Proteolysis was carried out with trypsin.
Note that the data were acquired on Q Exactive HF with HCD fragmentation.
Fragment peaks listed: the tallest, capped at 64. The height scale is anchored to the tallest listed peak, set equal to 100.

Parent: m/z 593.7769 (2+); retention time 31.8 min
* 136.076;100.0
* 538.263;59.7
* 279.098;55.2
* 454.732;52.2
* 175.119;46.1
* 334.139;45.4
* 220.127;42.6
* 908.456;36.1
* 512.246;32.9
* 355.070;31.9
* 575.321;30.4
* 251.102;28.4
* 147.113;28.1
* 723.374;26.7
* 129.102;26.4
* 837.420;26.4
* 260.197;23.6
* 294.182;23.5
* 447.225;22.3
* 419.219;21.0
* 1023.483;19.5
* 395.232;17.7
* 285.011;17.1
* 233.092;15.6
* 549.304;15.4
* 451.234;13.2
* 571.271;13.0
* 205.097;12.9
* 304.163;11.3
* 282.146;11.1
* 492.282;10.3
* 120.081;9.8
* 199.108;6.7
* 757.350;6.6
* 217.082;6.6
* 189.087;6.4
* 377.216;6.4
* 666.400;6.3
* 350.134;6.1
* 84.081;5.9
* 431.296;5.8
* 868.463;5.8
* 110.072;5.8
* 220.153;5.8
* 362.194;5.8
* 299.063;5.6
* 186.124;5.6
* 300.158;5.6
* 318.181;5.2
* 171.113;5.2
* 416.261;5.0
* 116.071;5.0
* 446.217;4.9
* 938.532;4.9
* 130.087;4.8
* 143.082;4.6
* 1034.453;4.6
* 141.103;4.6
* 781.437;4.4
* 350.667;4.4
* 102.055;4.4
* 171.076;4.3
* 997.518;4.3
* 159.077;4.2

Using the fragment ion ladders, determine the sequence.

For the precursor at m/z 593.7769 in charge state 2+, the neutral mass is 1185.539 Da.

y ions read from the C-terminal end; the starting point is water plus a proton (19.018):
y1 175.119: +156.101 = R
y2 304.163: +129.044 = E
y3 451.234: +147.071 = F
y4 538.263: +87.029 = S
y5 723.374: +185.111 = K(+57.02)
y6 837.420: +114.046 = N
y7 908.456: +71.036 = A
y8 1023.483: +115.027 = D
From the last y ion to the whole peptide (MH+): 163.06 = Y

Reading from the N-terminal end, the b series starts at a proton (1.007):
b2 279.098: +278.091 = a gap consistent with D + Y, or F + M, or M + M(+15.99)
b3 350.134: +71.036 = A

This spectrum was matched to YDANK[Carbamidomethyl]SFER, which has a computed mass of 1185.541 Da.

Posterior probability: 90%
What each peak is:
175.119 y1
304.163 y2
451.234 y3
538.263 y4
723.374 y5
362.194 y5^2
837.420 y6
419.219 y6^2
908.456 y7
454.732 y7^2
1023.483 y8
512.246 y8^2
279.098 b2
350.134 b3
446.217 y7-17^2
251.102 a2
102.055 E immonium
120.081 F immonium
136.076 Y immonium